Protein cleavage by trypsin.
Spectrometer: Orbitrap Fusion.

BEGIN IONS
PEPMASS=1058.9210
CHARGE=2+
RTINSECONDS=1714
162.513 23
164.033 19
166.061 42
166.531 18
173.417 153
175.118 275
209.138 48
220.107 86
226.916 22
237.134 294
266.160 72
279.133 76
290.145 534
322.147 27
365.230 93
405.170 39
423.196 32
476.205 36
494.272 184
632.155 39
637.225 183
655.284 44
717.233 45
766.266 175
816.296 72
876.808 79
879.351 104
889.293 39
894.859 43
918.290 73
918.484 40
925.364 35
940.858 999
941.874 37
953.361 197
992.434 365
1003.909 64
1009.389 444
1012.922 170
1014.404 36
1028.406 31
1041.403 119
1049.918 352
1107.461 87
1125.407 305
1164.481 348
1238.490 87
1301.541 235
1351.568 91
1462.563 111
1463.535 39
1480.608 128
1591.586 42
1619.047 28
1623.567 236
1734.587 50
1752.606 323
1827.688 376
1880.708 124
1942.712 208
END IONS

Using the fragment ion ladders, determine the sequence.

Given a precursor m/z of 1058.9210 and a charge of 2+, the neutral mass equals 2115.827 Da.

Starting from water plus a proton (19.018), the y series reads from the C-terminus:
y1 175.118: +156.100 = R
y2 290.145: +115.027 = D
y3 405.170: +115.025 = D
y4 476.205: +71.035 = A
y5 637.225: +161.020 = C(+58.01)
y6 766.266: +129.041 = E
y7 879.351: +113.085 = L/I
y8 992.434: +113.083 = L/I
y9 1107.461: +115.027 = D
y10 1164.481: +57.020 = G
y11 1301.541: +137.060 = H
y12 1462.563: +161.022 = C(+58.01)
y13 1623.567: +161.004 = C(+58.01)
y14 1752.606: +129.039 = E
y15 1880.708: +128.102 = K
End of the y ladder to MH+: 236.13 = possibly H + V

b series, N-terminal residue first, counted from a proton (1.007):
b2 237.134: +236.127 = possibly H + V
b3 365.230: +128.096 = K
b4 494.272: +129.042 = E
b5 655.284: +161.012 = C(+58.01)
b6 816.296: +161.012 = C(+58.01)
b7 953.361: +137.065 = H
b9 1125.407: +172.046 = possibly D + G
b10 1238.490: +113.083 = L/I
b11 1351.568: +113.078 = L/I
b12 1480.608: +129.040 = E
b 1827.688: +347.080 = possibly C(+58.01) + W
b 1942.712: +115.024 = D
From the final b ion to the full peptide (MH+, water subtracted): 156.11 = R

The steps fix (236.127 Da)KEC(+58.01)C(+58.01)HGDLLEC(+58.01)ADDR, where a mass stands for residues that they leave open. L = Leu or Ile.

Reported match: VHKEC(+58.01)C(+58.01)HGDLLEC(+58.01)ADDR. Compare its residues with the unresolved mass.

236.127 Da is VH, whose residues add up to 236.127.
The peptide's calculated mass is 2115.830 Da.

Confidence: 99%
Fragment matches: {"175.12": "y1", "290.15": "y2", "405.17": "y3", "476.21": "y4", "637.23": "y5", "766.27": "y6", "879.35": "y7", "992.43": "y8", "1107.46": "y9", "1164.48": "y10", "1301.54": "y11", "1462.56": "y12", "1623.57": "y13", "1752.61": "y14", "876.81": "y14^2", "1880.71": "y15", "940.86": "y15^2", "1009.39": "y16^2", "237.13": "b2", "365.23": "b3", "494.27": "b4", "655.28": "b5", "816.30": "b6", "953.36": "b7", "1125.41": "b9", "1238.49": "b10", "1351.57": "b11", "1480.61": "b12", "1827.69": "b15", "1942.71": "b16", "1734.59": "y14-18", "209.14": "a2", "925.36": "a7", "1049.92": "precursor-18^2", "266.16": "int HK", "423.20": "int HGDL"}